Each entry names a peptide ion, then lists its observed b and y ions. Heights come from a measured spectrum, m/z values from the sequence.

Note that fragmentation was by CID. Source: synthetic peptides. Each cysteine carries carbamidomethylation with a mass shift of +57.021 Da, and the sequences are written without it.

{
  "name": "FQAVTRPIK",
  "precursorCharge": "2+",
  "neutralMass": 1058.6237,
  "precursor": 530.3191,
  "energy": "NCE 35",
  "peaks": [[260.197, 2, "y(2)"], [276.134, 35, "b(2)"], [347.171, 19, "b(3)"], [357.250, 8, "y(3)"], [392.756, 4, "y(7)++"], [400.724, 1, "b(7)++"], [446.240, 5, "b(4)"], [456.785, 15, "y(8)++"], [513.351, 45, "y(4)"], [614.398, 38, "y(5)"], [703.389, 12, "b(6)"], [713.467, 31, "y(6)"], [784.504, 100, "y(7)"], [912.562, 4, "y(8)"], [913.525, 17, "b(8)"]]
}

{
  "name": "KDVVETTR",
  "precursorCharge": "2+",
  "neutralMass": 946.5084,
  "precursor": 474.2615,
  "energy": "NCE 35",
  "peaks": [[175.119, 5, "y(1)"], [244.129, 11, "b(2)"], [276.167, 3, "y(2)"], [303.166, 3, "y(5)++"], [343.198, 10, "b(3)"], [352.701, 2, "y(6)++"], [377.214, 12, "y(3)"], [387.206, 2, "b(7)++"], [410.214, 2, "y(7)++"], [442.266, 13, "b(4)"], [506.257, 25, "y(4)"], [571.309, 4, "b(5)"], [605.325, 39, "y(5)"], [672.356, 1, "b(6)"], [704.394, 39, "y(6)"], [773.404, 3, "b(7)"], [819.421, 100, "y(7)"]]
}

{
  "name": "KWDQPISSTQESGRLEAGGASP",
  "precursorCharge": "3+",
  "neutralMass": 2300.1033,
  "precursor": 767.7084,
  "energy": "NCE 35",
  "peaks": [[430.208, 1, "b(3)"], [459.220, 1, "y(6)"], [558.267, 2, "b(4)"], [586.291, 2, "b(10)++"], [655.320, 1, "b(5)"], [680.329, 2, "y(14)++"], [694.328, 4, "b(12)++"], [701.346, 4, "y(8)"], [722.839, 3, "b(13)++"], [723.845, 9, "y(15)++"], [800.889, 2, "b(14)++"], [857.448, 5, "y(9)"], [921.953, 18, "b(16)++"], [957.471, 18, "b(17)++"], [985.982, 8, "b(18)++"], [1014.493, 11, "b(19)++"], [1043.516, 1, "b(9)"], [1050.011, 50, "b(20)++"], [1087.011, 2, "y(21)++"], [1093.527, 100, "b(21)++"]]
}

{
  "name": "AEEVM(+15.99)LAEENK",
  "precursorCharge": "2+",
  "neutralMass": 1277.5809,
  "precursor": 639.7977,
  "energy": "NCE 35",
  "peaks": [[201.087, 21, "b(2)"], [261.156, 19, "y(2)"], [295.643, 2, "y(5)++"], [330.130, 24, "b(3)"], [352.185, 2, "y(6)++"], [390.198, 38, "y(3)"], [425.702, 5, "y(7)++"], [429.198, 34, "b(4)"], [475.237, 31, "y(8)++"], [519.241, 100, "y(4)"], [539.758, 33, "y(9)++"], [576.233, 50, "b(5)"], [590.278, 83, "y(5)"], [604.279, 36, "y(10)++"], [689.317, 55, "b(6)"], [703.362, 59, "y(6)"], [760.355, 93, "b(7)"], [850.398, 90, "y(7)"], [889.397, 57, "b(8)"], [949.466, 48, "y(8)"], [1018.440, 34, "b(9)"], [1078.509, 50, "y(9)"], [1132.483, 26, "b(10)"]]
}

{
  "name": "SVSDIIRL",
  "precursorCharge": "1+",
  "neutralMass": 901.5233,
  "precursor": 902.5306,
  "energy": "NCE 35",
  "peaks": [[288.203, 4, "y(2)"], [389.167, 6, "b(4)"], [401.287, 26, "y(3)"], [502.251, 11, "b(5)"], [514.371, 100, "y(4)"], [615.335, 5, "b(6)"], [629.398, 7, "y(5)"], [716.430, 2, "y(6)"], [771.436, 43, "b(7)"]]
}

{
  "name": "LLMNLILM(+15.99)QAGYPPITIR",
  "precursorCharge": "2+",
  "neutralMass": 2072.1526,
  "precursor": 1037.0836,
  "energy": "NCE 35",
  "peaks": [[389.251, 12, "y(3)"], [599.388, 2, "y(5)"], [696.440, 100, "y(6)"], [698.427, 5, "b(6)"], [859.504, 6, "y(7)"], [916.525, 13, "y(8)"], [958.546, 2, "b(8)"], [987.562, 5, "y(9)"], [1086.605, 2, "b(9)"], [1115.621, 3, "y(10)"], [1157.642, 8, "b(10)"], [1214.664, 5, "b(11)"], [1262.656, 3, "y(11)"], [1375.740, 4, "y(12)"], [1377.727, 56, "b(12)"], [1488.824, 1, "y(13)"], [1684.917, 9, "b(15)"], [1899.048, 2, "b(17)"]]
}

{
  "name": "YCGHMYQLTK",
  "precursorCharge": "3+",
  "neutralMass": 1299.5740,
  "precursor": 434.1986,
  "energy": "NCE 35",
  "peaks": [[147.113, 4, "y(1)"], [181.126, 11, "y(3)++"], [245.155, 4, "y(4)++"], [248.160, 2, "y(2)"], [259.594, 4, "b(4)++"], [324.101, 9, "b(2)"], [325.115, 4, "b(5)++"], [326.687, 2, "y(5)++"], [361.245, 5, "y(3)"], [381.123, 7, "b(3)"], [392.207, 7, "y(6)++"], [406.646, 2, "b(6)++"], [460.737, 9, "y(7)++"], [470.676, 2, "b(7)++"], [489.303, 86, "y(4)"], [518.182, 14, "b(4)"], [527.218, 2, "b(8)++"], [569.263, 100, "y(9)++"], [577.742, 4, "b(9)++"], [649.222, 4, "b(5)"], [652.366, 14, "y(5)"], [783.407, 9, "y(6)"]]
}

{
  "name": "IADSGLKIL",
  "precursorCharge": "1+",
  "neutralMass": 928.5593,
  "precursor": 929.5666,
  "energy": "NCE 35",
  "peaks": [[373.281, 6, "y(3)"], [444.209, 9, "b(5)"], [486.365, 2, "y(4)"], [557.293, 21, "b(6)"], [630.419, 11, "y(6)"], [685.388, 23, "b(7)"], [745.445, 4, "y(7)"], [798.472, 100, "b(8)"], [816.483, 2, "y(8)"]]
}

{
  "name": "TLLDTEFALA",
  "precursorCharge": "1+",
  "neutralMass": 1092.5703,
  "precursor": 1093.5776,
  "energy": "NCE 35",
  "peaks": [[443.250, 1, "b(4)"], [544.298, 3, "b(5)"], [673.340, 4, "b(6)"], [820.409, 13, "b(7)"], [879.446, 4, "y(8)"], [891.446, 55, "b(8)"], [1004.530, 100, "b(9)"]]
}